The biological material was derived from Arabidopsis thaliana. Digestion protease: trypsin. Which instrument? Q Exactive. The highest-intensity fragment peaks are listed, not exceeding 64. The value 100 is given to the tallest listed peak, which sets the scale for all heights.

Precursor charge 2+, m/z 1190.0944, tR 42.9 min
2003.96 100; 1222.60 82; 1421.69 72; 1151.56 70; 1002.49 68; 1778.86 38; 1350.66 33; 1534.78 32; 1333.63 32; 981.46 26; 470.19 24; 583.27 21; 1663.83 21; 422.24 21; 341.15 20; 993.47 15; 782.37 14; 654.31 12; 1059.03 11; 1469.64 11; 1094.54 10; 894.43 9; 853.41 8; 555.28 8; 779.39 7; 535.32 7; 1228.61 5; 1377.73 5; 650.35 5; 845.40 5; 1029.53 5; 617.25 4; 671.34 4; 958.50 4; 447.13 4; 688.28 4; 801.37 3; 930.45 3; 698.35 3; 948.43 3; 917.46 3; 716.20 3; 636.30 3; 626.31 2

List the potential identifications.
VYLPQDELAQAGLSDEDIFAGK
Reliability: 99%
Could also be: nothing close

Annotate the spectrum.
y4+ 422.24
y5+ 535.32
y6+ 650.35
y7+ 779.39
y8+ 894.43
y9+ 981.46
y10+ 1094.54
y11+ 1151.56
y12+ 1222.60
y13+ 1350.66
y14+ 1421.69
y15+ 1534.78
y16+ 1663.83
y17+ 1778.86
y19+ 2003.96
y19++ 1002.49
y20++ 1059.03
b7+ 845.40
b8+ 958.50
b9+ 1029.53
b11+ 1228.61
y13-NH3+ 1333.63
y19-H2O++ 993.47
b6-H2O+ 698.35
int(PQD) 341.15
int(PQDE) 470.19
int(PQDELA) 654.31

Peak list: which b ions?
b7, b8, b9 and b11.

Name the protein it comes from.
Phytoene synthase 1, chloroplastic (PSY1, P37271), residues 308 to 329; the same sequence is also encoded elsewhere (other genes: 5).

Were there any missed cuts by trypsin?
No, none.